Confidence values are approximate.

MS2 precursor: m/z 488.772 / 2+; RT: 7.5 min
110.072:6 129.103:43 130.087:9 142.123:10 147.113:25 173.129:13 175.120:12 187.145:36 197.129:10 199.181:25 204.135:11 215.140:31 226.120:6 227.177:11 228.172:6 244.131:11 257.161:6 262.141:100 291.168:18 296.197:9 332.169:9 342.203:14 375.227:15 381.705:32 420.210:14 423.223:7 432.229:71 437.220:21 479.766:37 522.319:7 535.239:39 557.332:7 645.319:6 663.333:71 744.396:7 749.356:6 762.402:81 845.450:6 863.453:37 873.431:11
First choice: LTVKDESGK (0.99)
Mods: none
Elemental formula: C41H73N11O16
Monoisotopic mass: 975.5237 Da
Bonds covered: 8 of 8
Source protein: ABC transporter, periplasmic substrate-binding protein (DVU_3162, Q725I7)
Observed mass: 975.529 Da
Order taken from the database: none
Assigned peaks: 129.103 [y1-H2O], 130.087 [y1-NH3], 147.113 [y1], 187.145 [a2], 197.129 [b2-H2O], 204.135 [y2], 215.140 [b2], 228.172 [int VK], 244.131 [int KD], 291.168 [y3], 296.197 [b3-H2O], 332.169 [y6^2+], 381.705 [y7^2+], 420.210 [y4], 423.223 [y8-H2O^2+], 432.229 [y8^2+], 479.766 [precursor-H2O^2+], 535.239 [y5], 557.332 [b5], 645.319 [y6-H2O], 663.333 [y6], 744.396 [y7-H2O], 762.402 [y7], 863.453 [y8]

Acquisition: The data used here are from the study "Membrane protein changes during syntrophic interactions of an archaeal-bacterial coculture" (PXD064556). The study covers Nitratidesulfovibrio vulgaris str. Hildenborough and Methanococcus maripaludis S2. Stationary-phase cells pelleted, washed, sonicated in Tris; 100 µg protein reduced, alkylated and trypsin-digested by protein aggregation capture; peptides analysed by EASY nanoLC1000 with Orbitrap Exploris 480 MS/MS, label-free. Sample conditions: material: whole cells; medium: CCMA medium, anaerobic, 37 °C; time: stationary phase. The sample was digested using trypsin. Spectra from Orbitrap Exploris 480, fragmentation method HCD.